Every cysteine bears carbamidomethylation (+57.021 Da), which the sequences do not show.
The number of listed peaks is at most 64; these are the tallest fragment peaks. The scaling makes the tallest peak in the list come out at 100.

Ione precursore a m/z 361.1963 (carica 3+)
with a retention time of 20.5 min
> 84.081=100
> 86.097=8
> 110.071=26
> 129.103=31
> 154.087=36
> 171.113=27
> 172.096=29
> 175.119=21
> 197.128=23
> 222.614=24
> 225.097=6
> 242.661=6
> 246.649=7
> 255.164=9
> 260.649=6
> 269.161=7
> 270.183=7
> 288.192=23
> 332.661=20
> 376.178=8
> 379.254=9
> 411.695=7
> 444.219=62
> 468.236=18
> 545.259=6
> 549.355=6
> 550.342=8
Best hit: KIASHTPGDR
Chance of being right: 90%
Modifications: none
Formula: C45H76N16O15
Precursor mass error: -0.5 ppm
Share of listed intensity explained: 57%
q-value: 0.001
Source protein: Ribosomal protein uS12 methylthiotransferase RimO (rimO, A0A9R0UBD2)
Location: 126-135
Taxon: Amycolatopsis mediterranei
Neutral mass: 1080.567 Da
Matched peaks: immonium K-NH3 at 84.08; immonium L/I at 86.10; immonium H at 110.07; y_1+ at 175.12; y_4++ at 222.61; b_5-NH3++ at 260.65; b_5++ at 269.16; y_6-H2O++ at 332.66; y_7-H2O++ at 376.18; y_8-H2O++ at 411.70; y_4+ at 444.22; y_9-H2O++ at 468.24

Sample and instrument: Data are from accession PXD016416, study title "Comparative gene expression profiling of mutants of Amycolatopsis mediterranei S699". This one is from Amycolatopsis mediterranei S699. Sample conditions: material: cells. The digest was prepared with trypsin. The instrument used was Q Exactive.